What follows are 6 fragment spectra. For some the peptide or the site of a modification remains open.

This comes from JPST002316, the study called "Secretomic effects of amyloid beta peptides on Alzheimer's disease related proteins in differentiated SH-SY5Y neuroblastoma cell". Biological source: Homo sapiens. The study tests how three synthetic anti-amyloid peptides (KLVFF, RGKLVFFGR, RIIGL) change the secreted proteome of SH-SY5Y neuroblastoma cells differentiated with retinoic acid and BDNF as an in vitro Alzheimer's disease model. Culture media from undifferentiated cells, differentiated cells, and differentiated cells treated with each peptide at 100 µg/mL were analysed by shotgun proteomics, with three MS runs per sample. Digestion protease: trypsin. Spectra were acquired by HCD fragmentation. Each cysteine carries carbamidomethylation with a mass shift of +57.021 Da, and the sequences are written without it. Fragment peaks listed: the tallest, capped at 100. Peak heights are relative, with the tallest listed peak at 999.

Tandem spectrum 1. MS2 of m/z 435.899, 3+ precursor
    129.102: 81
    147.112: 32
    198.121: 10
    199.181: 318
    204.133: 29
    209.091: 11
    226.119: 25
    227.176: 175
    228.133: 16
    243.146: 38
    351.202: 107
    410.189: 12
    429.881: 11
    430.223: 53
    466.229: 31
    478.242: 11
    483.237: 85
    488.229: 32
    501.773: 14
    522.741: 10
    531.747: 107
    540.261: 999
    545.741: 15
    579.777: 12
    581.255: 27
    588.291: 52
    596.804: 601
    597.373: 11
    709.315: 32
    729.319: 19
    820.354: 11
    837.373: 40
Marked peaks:
y1	147.112
y2	204.133
y3	351.202
y4	466.229
y5	581.255
y6	709.315
y7	837.373
y8++	483.237
y9++	540.261
y10++	596.804
b2	227.176
b5	597.373
b8++	478.242
y1-H2O	129.102
y7-NH3	820.354
y7-H2O++	410.189
y9-NH3++	531.747
y10-NH3++	588.291
a2	199.181
parent-NH3+++	430.223
internal-LN	228.133
internal-NK	243.146
Interpretation: ILNKQQDDFGK
Confidence: 99%
Mods: none
Elemental formula: C57H92N16O19
Order not fixed by the main ion series: none

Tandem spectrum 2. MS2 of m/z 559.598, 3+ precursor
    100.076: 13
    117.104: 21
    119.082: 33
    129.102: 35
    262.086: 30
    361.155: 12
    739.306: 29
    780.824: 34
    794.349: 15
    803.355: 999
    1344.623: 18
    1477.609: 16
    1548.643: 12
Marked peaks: -
Interpretation: none found

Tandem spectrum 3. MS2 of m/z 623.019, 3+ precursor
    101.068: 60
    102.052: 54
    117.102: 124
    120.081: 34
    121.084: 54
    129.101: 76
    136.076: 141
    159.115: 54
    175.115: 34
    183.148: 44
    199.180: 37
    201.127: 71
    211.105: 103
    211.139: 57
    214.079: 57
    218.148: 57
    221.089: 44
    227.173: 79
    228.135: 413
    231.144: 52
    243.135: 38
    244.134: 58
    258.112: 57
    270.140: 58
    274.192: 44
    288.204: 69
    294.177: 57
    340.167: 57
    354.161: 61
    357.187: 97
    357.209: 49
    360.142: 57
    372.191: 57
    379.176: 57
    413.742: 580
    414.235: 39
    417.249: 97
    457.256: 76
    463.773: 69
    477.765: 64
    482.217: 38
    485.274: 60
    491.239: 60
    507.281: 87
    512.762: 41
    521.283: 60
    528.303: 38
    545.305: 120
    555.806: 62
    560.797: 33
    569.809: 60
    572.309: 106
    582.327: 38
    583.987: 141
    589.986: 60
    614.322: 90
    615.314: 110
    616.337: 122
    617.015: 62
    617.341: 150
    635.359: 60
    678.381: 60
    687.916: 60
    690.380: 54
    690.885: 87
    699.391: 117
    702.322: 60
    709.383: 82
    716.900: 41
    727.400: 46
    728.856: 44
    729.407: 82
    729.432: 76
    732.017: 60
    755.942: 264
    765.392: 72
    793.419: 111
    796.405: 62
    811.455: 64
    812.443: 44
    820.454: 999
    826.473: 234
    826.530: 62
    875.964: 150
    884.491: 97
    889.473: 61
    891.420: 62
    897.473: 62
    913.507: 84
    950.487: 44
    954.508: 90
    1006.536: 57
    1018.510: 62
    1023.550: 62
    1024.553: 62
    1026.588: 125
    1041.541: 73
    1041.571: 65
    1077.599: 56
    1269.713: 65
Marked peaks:
y2	288.204
y3	417.249
y4	545.305
y5	616.337
y6	729.432
y7	826.473
y7++	413.742
y8	913.507
y8++	457.256
y9	1026.588
y11	1269.713
y11++	635.359
y12++	699.391
y13++	755.942
y14++	820.454
y15++	884.491
b2	228.135
b8	954.508
b8++	477.765
b9	1041.571
b9++	521.283
b10++	569.809
y12-H2O++	690.380
y12-NH3++	690.885
y14-H2O++	811.455
y15-NH3++	875.964
b2-NH3	211.105
b9-H2O	1023.550
b9-NH3++	512.762
b10-H2O++	560.797
b13-H2O++	716.900
parent-H2O+++	617.015
parent-NH3+++	617.341
internal-EL	243.135
internal-QDK	372.191
internal-LQDK	485.274
b9-H2O isotope	1024.553
Interpretation: VQELQDKLSPLAQELR
Confidence: 99%
Mods: none
Elemental formula: C81H139N23O27
Order not fixed by the main ion series: D6-K7, L15-R16

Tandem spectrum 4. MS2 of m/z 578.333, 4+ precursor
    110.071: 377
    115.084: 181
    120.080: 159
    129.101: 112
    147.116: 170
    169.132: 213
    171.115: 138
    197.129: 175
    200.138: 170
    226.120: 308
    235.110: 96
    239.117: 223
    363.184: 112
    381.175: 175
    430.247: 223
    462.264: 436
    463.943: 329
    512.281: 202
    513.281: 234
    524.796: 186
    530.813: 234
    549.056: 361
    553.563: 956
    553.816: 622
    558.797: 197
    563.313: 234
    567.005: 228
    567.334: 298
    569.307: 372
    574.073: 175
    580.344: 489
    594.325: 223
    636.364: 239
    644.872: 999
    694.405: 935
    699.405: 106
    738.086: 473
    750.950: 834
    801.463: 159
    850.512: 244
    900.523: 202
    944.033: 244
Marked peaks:
y10++	530.813
y11++	580.344
y12++	644.872
y12+++	430.247
y13++	694.405
y14++	750.950
y15++	801.463
y16+++	567.005
y17++	900.523
y18++	944.033
y21++++	553.563
b2	197.129
y12-NH3++	636.364
b6-H2O	594.325
a2	169.132
parent-NH3++++	574.073
internal-LG	171.115
internal-PQ	226.120
y21++++ isotope	553.816
y16+++ isotope	567.334
Interpretation: VPQVSTPTLVEVSRSLGKVGTR
Confidence: 90%
Mods: none
Elemental formula: C100H176N30O32
Order not fixed by the main ion series: Q3-V4, S13-R22

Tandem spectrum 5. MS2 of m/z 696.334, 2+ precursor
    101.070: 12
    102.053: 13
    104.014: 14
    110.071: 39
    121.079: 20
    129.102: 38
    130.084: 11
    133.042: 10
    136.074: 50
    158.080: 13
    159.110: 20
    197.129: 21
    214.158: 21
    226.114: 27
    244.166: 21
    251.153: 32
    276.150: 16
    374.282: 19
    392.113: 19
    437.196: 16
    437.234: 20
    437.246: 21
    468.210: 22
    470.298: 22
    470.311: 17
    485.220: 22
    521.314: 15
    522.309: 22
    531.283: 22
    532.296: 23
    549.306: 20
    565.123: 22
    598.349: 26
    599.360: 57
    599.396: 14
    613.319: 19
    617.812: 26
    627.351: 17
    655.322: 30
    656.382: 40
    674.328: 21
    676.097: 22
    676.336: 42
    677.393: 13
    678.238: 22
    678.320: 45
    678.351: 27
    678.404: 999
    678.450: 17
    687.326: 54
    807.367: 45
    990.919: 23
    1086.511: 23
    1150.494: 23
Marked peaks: -
Interpretation: not identified

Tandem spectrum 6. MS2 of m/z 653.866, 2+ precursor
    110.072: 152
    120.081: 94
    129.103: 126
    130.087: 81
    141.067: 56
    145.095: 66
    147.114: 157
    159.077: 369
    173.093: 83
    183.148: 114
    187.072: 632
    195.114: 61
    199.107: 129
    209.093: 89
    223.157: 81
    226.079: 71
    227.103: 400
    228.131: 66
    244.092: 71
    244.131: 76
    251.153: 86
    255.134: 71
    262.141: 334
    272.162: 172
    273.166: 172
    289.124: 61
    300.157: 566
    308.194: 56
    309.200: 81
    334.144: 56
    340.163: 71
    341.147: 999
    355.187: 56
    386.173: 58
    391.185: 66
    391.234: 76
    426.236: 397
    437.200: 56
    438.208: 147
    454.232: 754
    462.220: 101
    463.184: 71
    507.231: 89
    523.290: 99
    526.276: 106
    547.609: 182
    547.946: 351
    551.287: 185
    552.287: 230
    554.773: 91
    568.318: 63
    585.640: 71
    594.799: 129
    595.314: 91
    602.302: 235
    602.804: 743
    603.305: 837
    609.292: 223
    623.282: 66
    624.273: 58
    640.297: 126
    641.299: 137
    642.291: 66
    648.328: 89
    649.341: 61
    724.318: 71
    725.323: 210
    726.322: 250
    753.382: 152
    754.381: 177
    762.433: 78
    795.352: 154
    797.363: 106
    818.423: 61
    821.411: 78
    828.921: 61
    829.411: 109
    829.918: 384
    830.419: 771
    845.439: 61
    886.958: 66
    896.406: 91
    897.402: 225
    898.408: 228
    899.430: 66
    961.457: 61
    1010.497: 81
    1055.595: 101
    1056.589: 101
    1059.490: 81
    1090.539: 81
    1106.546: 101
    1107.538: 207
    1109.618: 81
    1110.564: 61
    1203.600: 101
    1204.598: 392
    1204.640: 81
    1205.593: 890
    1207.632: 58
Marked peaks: -
Interpretation: unknown
Part of the spectrum fits: DAIPENLPPLTADFAEDK/3 at m/z 652.66, with y1 147.114, b2 187.072, y2 262.141, b3 300.157, y3 391.185, y4 462.220, y5 609.292, b6 640.297, y6 724.318, b7 753.382, y7 795.352